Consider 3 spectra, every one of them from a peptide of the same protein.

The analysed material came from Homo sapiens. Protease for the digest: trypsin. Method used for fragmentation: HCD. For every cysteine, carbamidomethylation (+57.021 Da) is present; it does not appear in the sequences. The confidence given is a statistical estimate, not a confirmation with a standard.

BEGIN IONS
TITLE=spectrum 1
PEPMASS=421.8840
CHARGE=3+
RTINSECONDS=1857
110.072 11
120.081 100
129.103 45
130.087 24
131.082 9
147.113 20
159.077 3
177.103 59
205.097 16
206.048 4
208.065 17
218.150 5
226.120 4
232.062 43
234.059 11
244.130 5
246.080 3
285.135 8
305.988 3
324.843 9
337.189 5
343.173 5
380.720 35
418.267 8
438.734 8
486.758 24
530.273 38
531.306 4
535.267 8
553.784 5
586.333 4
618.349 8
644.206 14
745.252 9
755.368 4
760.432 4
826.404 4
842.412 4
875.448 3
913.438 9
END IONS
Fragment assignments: y1 +K = 147.113 | y2 +A = 218.150 | y4 +LS = 418.267 | y7 +ARD = 760.432 | y7(2+) = 380.720 | y8 +D = 875.448 | y9(2+) +P = 486.758 | y9(3+) = 324.843 | y10(2+) +S = 530.273 | b2 +GF = 205.097 | y1-H2O = 129.103 | y1-NH3 = 130.087 | a2 = 177.103 | int. SA-CO = 131.082 | int. SA = 159.077 | int. DAR = 343.173 | immonium F = 120.081
Assignment: GFSPDARDLSAK
Assignment confidence: 0.99

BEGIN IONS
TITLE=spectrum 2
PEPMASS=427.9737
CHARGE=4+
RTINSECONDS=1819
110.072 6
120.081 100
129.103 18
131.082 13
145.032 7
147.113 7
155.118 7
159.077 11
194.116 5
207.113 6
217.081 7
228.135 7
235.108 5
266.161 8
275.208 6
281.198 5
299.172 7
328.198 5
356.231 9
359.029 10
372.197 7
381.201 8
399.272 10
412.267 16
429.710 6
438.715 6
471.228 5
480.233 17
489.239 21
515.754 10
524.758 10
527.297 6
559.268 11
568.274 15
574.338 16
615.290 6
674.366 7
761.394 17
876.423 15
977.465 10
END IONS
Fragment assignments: y1 +K = 147.113 | y2 +K = 275.208 | y3 +H = 412.267 | y4 +D = 527.297 | y5 +F = 674.366 | y6 +S = 761.394 | y6(2+) = 381.201 | y7 +D = 876.423 | y7(2+) = 438.715 | y8 +T = 977.465 | y8(2+) = 489.239 | y9(2+) +A = 524.758 | y10(2+) +S = 568.274 | b4 = 356.231 | b6 +AF = 574.338 | y1-H2O = 129.103 | y6-H2O(2+) = 372.197 | y7-H2O(2+) = 429.710 | y8-H2O(2+) = 480.233 | y9-H2O(2+) = 515.754 | y10-H2O(2+) = 559.268 | b3-H2O = 281.198 | int. SA-CO = 131.082 | int. SA = 159.077 | int. FS-CO = 207.113 | int. TD = 217.081 | int. AVG = 228.135 | int. FS = 235.108 | int. HK = 266.161 | int. AVGA = 299.172 | immonium H = 110.072 | immonium F = 120.081
Assignment: KAVGAFSATDSFDHKK
Assignment confidence: 0.99

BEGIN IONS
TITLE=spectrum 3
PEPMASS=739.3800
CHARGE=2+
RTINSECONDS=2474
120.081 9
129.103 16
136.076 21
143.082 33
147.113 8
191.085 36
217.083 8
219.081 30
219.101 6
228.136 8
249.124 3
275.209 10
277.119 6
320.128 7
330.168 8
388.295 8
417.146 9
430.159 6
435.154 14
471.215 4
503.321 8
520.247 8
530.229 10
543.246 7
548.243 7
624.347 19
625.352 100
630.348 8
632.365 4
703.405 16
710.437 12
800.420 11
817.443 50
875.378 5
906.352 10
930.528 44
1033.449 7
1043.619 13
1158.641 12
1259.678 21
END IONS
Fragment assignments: y1 +K = 147.113 | y2 +K = 275.209 | y3 +I = 388.295 | y4 +D = 503.321 | y5 +E = 632.365 | y6 +A = 703.405 | y7 +N = 817.443 | y8 +L = 930.528 | y9 +L = 1043.619 | y10 +D = 1158.641 | y11 +T = 1259.678 | y11(2+) = 630.348 | b2 +SM = 219.081 | b3 +T = 320.128 | b4 +D = 435.154 | b5 +L = 548.243 | y1-H2O = 129.103 | y7-NH3 = 800.420 | b4-H2O = 417.146 | b5-H2O = 530.229 | a2 = 191.085 | a5 = 520.247 | int. TD = 217.083 | int. LN = 228.136 | int. TDL = 330.168 | int. NAED = 430.159
Assignment: SMTDLLNAEDIKK
Assignment confidence: 0.99

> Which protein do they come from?
Parvalbumin alpha (PVALB, P20472).

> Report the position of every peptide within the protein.
SMTDLLNAEDIKK (2-14), KAVGAFSATDSFDHKK (14-29), GFSPDARDLSAK (70-81).

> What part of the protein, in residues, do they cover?
The covered part amounts to 40 of 110 residues (36%).